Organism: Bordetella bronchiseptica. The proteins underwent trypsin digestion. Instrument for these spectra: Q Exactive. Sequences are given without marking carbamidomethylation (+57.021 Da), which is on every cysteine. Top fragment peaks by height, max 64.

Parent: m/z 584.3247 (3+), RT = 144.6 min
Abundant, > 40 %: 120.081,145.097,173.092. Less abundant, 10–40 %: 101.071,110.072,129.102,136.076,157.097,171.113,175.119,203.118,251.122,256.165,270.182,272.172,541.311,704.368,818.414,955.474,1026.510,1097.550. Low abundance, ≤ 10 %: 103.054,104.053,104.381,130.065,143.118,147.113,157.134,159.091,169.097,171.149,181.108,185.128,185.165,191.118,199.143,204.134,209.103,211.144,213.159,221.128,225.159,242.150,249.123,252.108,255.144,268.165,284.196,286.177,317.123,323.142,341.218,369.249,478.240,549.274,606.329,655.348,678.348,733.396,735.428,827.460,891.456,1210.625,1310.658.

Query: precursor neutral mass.
Multiplying (m/z − 1.00728) by 3 gives a neutral mass of 1749.952 Da.

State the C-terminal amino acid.
It is arginine (R).

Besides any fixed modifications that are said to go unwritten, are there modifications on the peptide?
None to report.

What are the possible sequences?
  TALGVVLAAHNYPATPR: very strong, 99%

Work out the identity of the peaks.
175.119 y1, 272.172 y2, 541.311 y5, 704.368 y6, 818.414 y7, 955.474 y8, 478.240 y8²⁺, 1026.510 y9, 1097.550 y10, 549.274 y10²⁺, 1210.625 y11, 655.348 y12²⁺, 733.396 y14²⁺, 173.092 b2, 286.177 b3, 255.144 y2-NH3, 268.165 b3-H2O, 145.097 a2, 129.102 internal-GV-CO, 143.118 internal-LG-CO, 157.097 internal-GV, 157.134 internal-AL-CO, 169.097 internal-PA, 171.113 internal-LG, 171.149 internal-VV-CO, 181.108 internal-AH-CO, 185.128 internal-AL, 185.165 internal-VL-CO, 199.143 internal-VV, 209.103 internal-AH, 213.159 internal-VL, 242.150 internal-ALG, 252.108 internal-HN, 256.165 internal-GVV, 270.182 internal-LGV, 284.196 internal-VLA, 341.218 internal-ALGV, 369.249 internal-LGVV, 110.072 immonium H, 136.076 immonium Y

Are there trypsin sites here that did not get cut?
No.

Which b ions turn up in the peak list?
b2 and b3.

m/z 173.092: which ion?
m/z 173.092 is labelled b2, which refers to the first 2 residues (TA), charge 1+.